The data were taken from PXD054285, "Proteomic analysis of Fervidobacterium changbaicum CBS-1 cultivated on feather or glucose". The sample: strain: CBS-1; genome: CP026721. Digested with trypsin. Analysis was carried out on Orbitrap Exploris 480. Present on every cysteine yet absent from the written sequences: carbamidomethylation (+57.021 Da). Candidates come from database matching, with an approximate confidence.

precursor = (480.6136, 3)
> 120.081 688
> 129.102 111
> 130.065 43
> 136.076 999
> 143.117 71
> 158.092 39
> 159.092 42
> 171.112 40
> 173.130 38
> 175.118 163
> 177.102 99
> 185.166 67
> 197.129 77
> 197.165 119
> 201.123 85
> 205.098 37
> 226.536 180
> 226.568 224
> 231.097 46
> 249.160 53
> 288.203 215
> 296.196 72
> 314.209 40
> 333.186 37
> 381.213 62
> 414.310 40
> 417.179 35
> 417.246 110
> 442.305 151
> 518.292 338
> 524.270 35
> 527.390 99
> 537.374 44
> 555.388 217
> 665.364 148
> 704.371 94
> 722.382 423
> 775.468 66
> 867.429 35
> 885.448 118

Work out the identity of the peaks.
[(175.118, "y1 +R"), (288.203, "y2 +I"), (417.246, "y3 +E"), (518.292, "y4 +T"), (665.364, "y5 +F"), (333.186, "y5^2+"), (722.382, "y6 +G"), (885.448, "y7 +Y"), (442.305, "b4"), (555.388, "b5 +L"), (775.468, "b7 +YG"), (158.092, "y1-17"), (704.371, "y6-18"), (867.429, "y7-18"), (537.374, "b5-18"), (414.310, "a4"), (527.390, "a5"), (173.130, "int(LS-28)"), (177.102, "int(GF-28)"), (201.123, "int(LS)"), (205.098, "int(GF)"), (231.097, "int(TE)"), (296.196, "int(LSL-18)"), (314.209, "int(LSL)"), (120.081, "imm(F)"), (136.076, "imm(Y)")]

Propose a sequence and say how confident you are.
KLSLLYGFTEIR
Certainty: secure

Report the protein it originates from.
Histidine--tRNA ligase (hisS, A0ABX5QSQ8), residues 28 to 39.